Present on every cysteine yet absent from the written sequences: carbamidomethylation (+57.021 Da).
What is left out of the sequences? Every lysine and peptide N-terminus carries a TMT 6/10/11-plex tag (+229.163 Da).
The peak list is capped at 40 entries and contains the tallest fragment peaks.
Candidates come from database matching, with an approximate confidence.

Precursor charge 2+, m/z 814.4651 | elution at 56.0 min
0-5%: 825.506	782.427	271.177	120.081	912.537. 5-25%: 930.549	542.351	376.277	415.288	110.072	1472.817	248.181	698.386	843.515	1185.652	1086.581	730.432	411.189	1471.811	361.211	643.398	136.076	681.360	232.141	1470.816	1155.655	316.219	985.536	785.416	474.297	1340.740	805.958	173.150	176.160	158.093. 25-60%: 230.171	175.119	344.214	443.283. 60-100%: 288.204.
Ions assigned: 175.119 y1; 288.204 y2; 698.386 y6; 785.416 y7; 985.536 y9; 1086.581 y10; 1185.652 y11; 344.214 b1; 443.283 b2; 542.351 b3; 643.398 b4; 730.432 b5; 843.515 b6; 930.549 b7; 1340.740 b11; 158.093 y1-NH3; 271.177 y2-NH3; 681.360 y6-NH3; 825.506 b6-H2O; 912.537 b7-H2O; 316.219 a1; 415.288 a2; 805.958 p-NH3 2+; 411.189 int PPTD; 230.171 whole tag
Top hit: NVVTSLSPPTDLR
Estimated probability: 99%
Alternatives: n/a
Modified residues: only the fixed ones | Elemental formula: C68[13C]4H123N18[15N]O23 | Mass error: +0.8 ppm | Explained intensity: 78% | Backbone bonds with an ion: 9 of 12 | Protein match: Fibronectin (FN1, I3J5Q9) | Protein positions: 1127-1139 | Measured neutral mass: 1626.916 Da | Stretches of unproven order: P8-D11

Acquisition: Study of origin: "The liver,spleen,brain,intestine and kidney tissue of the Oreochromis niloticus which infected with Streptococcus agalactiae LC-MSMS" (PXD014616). Sample from Oreochromis niloticus niloticus. Recorded for this sample: fraction: 5. The proteins underwent trypsin digestion. Fragmentation by HCD; spectra measured on Q Exactive.